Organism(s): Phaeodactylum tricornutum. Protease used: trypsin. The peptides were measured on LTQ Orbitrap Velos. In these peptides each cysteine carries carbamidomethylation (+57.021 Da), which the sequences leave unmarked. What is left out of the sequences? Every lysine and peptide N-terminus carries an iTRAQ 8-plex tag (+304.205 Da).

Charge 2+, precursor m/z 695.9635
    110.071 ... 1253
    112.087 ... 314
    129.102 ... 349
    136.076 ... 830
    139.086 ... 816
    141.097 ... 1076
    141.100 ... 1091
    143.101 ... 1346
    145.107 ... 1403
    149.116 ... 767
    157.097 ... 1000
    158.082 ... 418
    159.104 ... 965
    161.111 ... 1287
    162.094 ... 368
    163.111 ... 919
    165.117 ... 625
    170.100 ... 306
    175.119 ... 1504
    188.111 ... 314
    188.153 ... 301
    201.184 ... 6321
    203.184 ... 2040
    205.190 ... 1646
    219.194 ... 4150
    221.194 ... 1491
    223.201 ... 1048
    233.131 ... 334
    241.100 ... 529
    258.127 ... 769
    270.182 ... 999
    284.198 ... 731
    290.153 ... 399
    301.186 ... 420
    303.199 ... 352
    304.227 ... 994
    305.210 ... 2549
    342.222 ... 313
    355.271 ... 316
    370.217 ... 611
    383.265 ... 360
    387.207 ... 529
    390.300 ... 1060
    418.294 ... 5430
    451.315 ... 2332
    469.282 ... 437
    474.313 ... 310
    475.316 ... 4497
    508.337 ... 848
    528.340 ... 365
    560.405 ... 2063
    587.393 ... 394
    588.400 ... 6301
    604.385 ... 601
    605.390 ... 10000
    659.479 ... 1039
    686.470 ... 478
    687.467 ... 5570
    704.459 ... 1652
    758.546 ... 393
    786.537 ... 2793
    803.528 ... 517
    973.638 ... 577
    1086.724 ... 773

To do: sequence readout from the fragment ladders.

The precursor is at m/z 695.9635, its charge is 2+, and its neutral mass is 1389.912 Da.

y series, read from the C-terminus, starting from water plus a proton (19.018):
y1 451.315: +432.297 = K(+304.21)
y2 508.337: +57.022 = G
y3 605.390: +97.053 = P
y4 704.459: +99.069 = V
y5 803.528: +99.069 = V
y7 973.638: +170.110 = perhaps A + V, or G + L/I (order unknown)
Going from the last y ion to the whole peptide (MH+): 417.28 = L/I with the terminal +304.21

b series, reading in from the N-terminus, initial value a proton (1.007):
b1 418.294: +417.287 = L/I with the terminal +304.21
b2 475.316: +57.022 = G
b3 588.400: +113.084 = L/I
b4 687.467: +99.067 = V
b5 786.537: +99.070 = V
Last b -> MH+ - H2O (whole peptide): 586.37 = residues not identified by this step

LGLVVPGK matches; calculated mass 1389.917 Da. The steps do not tell L from I, so the letters chosen there are not shown by the ladders.

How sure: very strong, 99%
Peaks accounted for: 270.182 -> int GLV, 305.210 -> intact tag, 390.300 -> a1, 418.294 -> b1, 451.315 -> y1, 475.316 -> b2, 508.337 -> y2, 560.405 -> a3, 588.400 -> b3, 605.390 -> y3, 687.467 -> b4, 704.459 -> y4, 758.546 -> a5, 786.537 -> b5, 803.528 -> y5, 973.638 -> y7